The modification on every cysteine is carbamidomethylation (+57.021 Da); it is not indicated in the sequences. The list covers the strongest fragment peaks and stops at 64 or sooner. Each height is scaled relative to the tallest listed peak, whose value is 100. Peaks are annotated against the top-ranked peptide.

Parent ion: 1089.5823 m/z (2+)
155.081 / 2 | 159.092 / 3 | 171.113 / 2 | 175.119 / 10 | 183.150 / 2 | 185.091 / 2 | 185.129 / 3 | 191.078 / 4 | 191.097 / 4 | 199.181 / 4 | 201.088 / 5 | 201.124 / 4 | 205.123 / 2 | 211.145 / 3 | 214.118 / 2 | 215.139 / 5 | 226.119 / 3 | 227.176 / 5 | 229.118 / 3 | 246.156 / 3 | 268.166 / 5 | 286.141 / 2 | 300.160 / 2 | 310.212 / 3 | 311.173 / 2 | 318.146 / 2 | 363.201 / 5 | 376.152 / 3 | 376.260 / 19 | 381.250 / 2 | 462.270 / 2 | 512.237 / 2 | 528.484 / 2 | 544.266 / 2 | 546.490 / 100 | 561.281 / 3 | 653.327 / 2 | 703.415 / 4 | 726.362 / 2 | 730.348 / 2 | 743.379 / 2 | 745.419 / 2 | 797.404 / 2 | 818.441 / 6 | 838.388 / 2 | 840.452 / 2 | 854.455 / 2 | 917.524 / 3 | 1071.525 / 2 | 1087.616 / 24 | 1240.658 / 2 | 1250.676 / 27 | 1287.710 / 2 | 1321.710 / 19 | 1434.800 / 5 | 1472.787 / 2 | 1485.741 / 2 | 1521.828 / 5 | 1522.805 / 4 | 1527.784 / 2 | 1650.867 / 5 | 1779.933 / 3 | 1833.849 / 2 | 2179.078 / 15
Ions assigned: y1 +R = 175.119; y3 +ST = 363.201; y4 +V = 462.270; y6 +QI = 703.415; y7 +D = 818.441; y10 +GLV = 1087.616; y11 +Y = 1250.676; y12 +A = 1321.710; y13 +L = 1434.800; y14 +S = 1521.828; y15 +E = 1650.867; y16 +E = 1779.933; b2 +IL = 227.176; b3-H2O = 310.212; b4-H2O = 381.250; b7-H2O = 726.362; a2 = 199.181
Possible peptides:
- ILTAEESLAYGLVDQIVSTR - 99%
PTMs: none
Formula: C96H160N24O33
Theoretical neutral mass: 2177.1580 Da
Share of listed intensity explained: 35%
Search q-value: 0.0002
From protein: ATP-dependent Clp protease proteolytic subunit (clpP2, A0ABY3Z684)
Taxon: Streptomyces rimosus
Residues whose order the peaks leave open: T3-A4, G11-V13, Q15-I16, S18-T19

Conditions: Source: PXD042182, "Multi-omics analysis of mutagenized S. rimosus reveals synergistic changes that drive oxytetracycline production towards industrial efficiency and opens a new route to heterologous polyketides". This sample is of Streptomyces rimosus subsp. rimosus origin. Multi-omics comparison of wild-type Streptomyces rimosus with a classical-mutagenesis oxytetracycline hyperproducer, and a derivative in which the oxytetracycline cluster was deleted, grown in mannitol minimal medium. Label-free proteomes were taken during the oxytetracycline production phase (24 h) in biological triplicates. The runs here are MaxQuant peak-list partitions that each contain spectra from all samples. Recorded for this sample: material: cells. The proteins had been digested by trypsin. Instrument = Q Exactive HF. Multiply charged fragments may be listed at their singly charged m/z, since the data were charge-deconvoluted.